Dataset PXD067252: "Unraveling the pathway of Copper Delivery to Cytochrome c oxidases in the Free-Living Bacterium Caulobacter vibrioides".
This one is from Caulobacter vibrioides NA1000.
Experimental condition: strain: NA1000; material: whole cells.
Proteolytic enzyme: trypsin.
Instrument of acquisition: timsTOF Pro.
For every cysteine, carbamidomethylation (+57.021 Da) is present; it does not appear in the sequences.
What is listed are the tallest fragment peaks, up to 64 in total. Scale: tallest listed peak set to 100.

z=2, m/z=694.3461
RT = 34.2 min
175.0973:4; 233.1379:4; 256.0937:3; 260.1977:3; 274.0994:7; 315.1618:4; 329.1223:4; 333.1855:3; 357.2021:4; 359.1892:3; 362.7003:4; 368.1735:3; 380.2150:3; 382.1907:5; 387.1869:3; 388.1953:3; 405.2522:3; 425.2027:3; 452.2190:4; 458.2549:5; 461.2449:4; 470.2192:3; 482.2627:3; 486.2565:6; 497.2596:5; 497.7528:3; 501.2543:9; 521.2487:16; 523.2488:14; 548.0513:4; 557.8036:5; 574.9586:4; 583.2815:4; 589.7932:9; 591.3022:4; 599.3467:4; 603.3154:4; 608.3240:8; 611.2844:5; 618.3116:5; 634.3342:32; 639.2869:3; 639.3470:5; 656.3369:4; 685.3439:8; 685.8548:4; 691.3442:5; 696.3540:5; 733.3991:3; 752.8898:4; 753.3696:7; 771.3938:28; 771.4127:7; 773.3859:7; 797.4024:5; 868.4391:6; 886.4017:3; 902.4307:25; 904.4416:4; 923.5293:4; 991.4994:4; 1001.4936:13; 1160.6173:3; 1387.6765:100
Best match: GDTLVMHLGMTGR
Est. probability: 0.99
Mods: none
Chemical formula: C57H98N18O18S2
Monoisotopic mass: 1386.6748 Da
Precursor error: +2.1 ppm
Matched intensity: 57%
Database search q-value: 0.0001
Organism: Caulobacter vibrioides
Precursor neutral mass: 1386.678 Da
Order taken from the database: G1-D2, G9-M10, T11-R13
Fragment ions: 256.0937 = b3-H2O+, 274.0994 = b3+, 333.1855 = y3+, 359.1892 = a4+, 368.1735 = int VMH, 382.1907 = int MHL, 387.1869 = b4+, 486.2565 = b5+, 501.2543 = y9++, 521.2487 = y5+, 557.8036 = y10++, 608.3240 = y11++, 634.3342 = y6+, 685.3439 = parent-H2O++, 771.3938 = y7+, 902.4307 = y8+, 1001.4936 = y9+, 1387.6765 = parent+